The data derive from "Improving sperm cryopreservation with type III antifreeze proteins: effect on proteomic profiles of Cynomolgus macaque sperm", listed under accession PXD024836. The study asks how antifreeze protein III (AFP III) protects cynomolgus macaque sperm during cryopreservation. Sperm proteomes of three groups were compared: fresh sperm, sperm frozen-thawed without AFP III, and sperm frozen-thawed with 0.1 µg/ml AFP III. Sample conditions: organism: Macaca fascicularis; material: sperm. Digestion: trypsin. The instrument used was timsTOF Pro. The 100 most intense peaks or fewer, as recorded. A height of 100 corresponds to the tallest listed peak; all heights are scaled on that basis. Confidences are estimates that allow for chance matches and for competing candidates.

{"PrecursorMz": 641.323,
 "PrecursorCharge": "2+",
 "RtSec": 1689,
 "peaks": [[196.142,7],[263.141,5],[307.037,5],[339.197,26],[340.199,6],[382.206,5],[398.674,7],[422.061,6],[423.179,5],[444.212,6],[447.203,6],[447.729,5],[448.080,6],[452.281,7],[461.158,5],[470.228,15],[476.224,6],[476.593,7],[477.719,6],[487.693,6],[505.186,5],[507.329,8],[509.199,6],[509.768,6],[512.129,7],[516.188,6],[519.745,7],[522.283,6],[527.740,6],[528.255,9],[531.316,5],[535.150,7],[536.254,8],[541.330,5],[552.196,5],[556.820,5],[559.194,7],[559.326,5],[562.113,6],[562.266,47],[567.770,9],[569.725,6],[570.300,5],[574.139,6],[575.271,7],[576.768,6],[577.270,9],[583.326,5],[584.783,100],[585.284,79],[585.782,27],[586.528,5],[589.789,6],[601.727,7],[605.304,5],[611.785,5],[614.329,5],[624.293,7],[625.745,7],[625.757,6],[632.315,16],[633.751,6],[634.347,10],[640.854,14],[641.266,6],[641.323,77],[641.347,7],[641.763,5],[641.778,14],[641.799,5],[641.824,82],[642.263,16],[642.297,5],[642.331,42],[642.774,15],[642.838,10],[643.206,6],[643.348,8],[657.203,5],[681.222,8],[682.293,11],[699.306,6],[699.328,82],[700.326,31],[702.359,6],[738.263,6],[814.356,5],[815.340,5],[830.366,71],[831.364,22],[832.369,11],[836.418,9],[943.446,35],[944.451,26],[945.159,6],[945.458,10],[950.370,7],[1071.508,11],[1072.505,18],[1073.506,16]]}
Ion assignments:
562.266,y5
699.328,y6
830.366,y7
943.446,y8
1071.508,y9
536.254,y9^2
584.783,y10^2
339.197,b3
452.281,b4
583.326,b5
682.293,y6-NH3
527.740,y9-NH3^2
702.359,b6-H2O
632.315,prec-H2O^2
641.323,prec^2
340.199,b3+i
585.284,y10^2+i
585.782,y10^2+2i
700.326,y6+i
831.364,y7+i
832.369,y7+2i
944.451,y8+i
945.458,y8+2i
Shortlist:
  LPQIMHGC[Carbamidomethyl]GIR, very strong, 99%
Elemental formula: C54H92N18O14S2; Matched intensity: 52%; Peptide ends: one end was not made by the enzyme; Stretches of unproven order: G7-R11